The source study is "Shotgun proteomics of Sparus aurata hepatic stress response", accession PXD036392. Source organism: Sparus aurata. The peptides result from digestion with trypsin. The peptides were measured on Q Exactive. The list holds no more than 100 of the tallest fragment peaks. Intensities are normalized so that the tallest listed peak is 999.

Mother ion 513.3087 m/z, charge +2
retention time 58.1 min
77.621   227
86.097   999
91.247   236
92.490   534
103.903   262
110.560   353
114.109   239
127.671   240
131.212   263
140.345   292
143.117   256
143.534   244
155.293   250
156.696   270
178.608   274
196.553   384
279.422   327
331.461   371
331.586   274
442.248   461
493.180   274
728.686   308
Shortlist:
1. AKNQLPQVK, probability 60%
Neutral mass: 1024.603 Da
Interpreted peaks: 86.10 is imm(L/I), 442.25 is b4